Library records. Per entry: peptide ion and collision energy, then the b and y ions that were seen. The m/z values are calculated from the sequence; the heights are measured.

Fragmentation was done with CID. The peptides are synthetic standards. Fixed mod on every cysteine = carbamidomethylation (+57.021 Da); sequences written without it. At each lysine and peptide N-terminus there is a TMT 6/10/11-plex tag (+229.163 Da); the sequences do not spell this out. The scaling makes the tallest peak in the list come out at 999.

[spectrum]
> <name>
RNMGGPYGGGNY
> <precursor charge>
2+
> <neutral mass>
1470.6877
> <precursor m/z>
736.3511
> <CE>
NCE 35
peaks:
296.124 [23] y2+
353.146 [12] y3+
386.271 [70] b1+
410.167 [12] y4+
421.729 [93] b6++
467.188 [46] y5+
500.314 [70] b2+
503.261 [197] b7++
531.771 [174] b8++
560.282 [197] b9++
588.793 [302] b10++
630.252 [46] y6+
631.355 [395] b3+
645.814 [999] b11++
688.376 [139] b4+
727.305 [674] y7+
745.398 [128] b5+
784.326 [81] y8+
841.348 [105] y9+
842.450 [46] b6+
972.388 [35] y10+
1005.514 [174] b7+
1062.535 [81] b8+
1086.431 [23] y11+
1119.557 [58] b9+
1176.578 [93] b10+
1290.621 [23] b11+

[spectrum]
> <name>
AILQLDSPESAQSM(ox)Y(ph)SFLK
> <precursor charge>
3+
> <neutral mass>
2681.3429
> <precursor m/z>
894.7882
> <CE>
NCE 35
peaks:
301.207 [70] b1+
318.718 [10] y3++
362.234 [20] y4++
376.276 [999] y1+
414.291 [80] b2+
483.749 [60] y5++
489.360 [609] y2+
527.375 [160] b3+
557.266 [130] y6++
600.782 [460] y7++
636.428 [370] y3+
655.434 [400] b4+
664.812 [350] y8++
700.330 [240] y9++
723.460 [589] y4+
743.846 [579] y10++
768.518 [420] b5+
808.367 [180] y11++
856.894 [859] y12++
883.545 [739] b6+
900.410 [40] y13++
957.923 [200] y14++
966.490 [450] y5+
970.577 [869] b7+
1014.465 [240] y15++
1067.630 [80] b8+
1078.495 [120] y16++
1113.525 [340] y6+
1135.037 [60] y17++
1191.579 [60] y18++
1196.672 [490] b9+
1200.557 [460] y7+
1283.704 [210] b10+
1328.616 [40] y8+
1354.742 [330] b11+
1399.653 [50] y9+
1482.800 [330] b12+
1486.685 [30] y10+
1569.832 [60] b13+
1615.728 [30] y11+

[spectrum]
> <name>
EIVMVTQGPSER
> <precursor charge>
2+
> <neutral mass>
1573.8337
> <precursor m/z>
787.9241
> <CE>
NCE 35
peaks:
304.162 [20] y2+
337.167 [10] y6++
359.213 [649] b1+
387.691 [10] y7++
437.225 [10] y8++
472.297 [549] b2+
488.246 [140] y4+
502.745 [20] y9++
545.268 [310] y5+
552.279 [20] y10++
571.365 [729] b3+
608.821 [30] y11++
673.326 [210] y6+
702.406 [679] b4+
801.474 [490] b5+
873.442 [450] y8+
902.522 [280] b6+
1004.483 [839] y9+
1030.580 [300] b7+
1087.602 [230] b8+
1103.551 [999] y10+
1216.635 [699] y11+
1271.687 [100] b10+
1400.729 [180] b11+

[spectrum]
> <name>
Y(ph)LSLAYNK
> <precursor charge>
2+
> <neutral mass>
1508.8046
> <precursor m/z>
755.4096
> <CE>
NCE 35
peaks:
376.276 [410] y1+
473.200 [659] b1+
490.319 [589] y2+
586.284 [340] b2+
653.382 [979] y3+
673.316 [130] b3+
724.419 [999] y4+
786.400 [390] b4+
837.503 [390] y5+
857.437 [849] b5+
924.535 [639] y6+
1020.500 [470] b6+
1037.619 [589] y7+
1134.543 [350] b7+

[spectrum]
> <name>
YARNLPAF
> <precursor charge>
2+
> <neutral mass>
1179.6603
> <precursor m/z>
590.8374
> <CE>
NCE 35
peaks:
237.123 [50] y2+
334.176 [430] y3+
359.206 [90] y6++
367.711 [569] b4++
393.234 [220] b1+
394.724 [50] y7++
424.253 [420] b5++
447.260 [70] y4+
464.271 [240] b2+
472.779 [450] b6++
508.298 [999] b7++
561.303 [40] y5+
620.372 [80] b3+
717.404 [659] y6+
734.415 [110] b4+
788.441 [280] y7+
847.499 [300] b5+
1015.589 [50] b7+

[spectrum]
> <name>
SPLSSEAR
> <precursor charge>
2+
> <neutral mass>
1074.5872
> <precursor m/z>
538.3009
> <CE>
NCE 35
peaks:
175.119 [130] y1+
246.156 [869] y2+
317.202 [310] b1+
375.199 [20] y3+
462.231 [30] y4+
527.339 [120] b3+
549.263 [40] y5+
614.371 [130] b4+
662.347 [20] y6+
701.403 [130] b5+
759.400 [569] y7+
830.446 [999] b6+
901.483 [160] b7+

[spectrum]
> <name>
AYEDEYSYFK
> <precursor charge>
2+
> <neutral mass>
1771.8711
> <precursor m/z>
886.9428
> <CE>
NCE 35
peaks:
301.207 [60] b1+
376.276 [260] y1+
464.271 [80] b2+
523.344 [210] y2+
593.313 [180] b3+
686.407 [160] y3+
708.340 [999] b4+
773.440 [250] y4+
837.383 [310] b5+
936.503 [250] y5+
1000.446 [130] b6+
1065.545 [539] y6+
1087.478 [120] b7+
1180.572 [200] y7+
1250.542 [180] b8+
1309.615 [110] y8+
1397.610 [160] b9+
1472.678 [190] y9+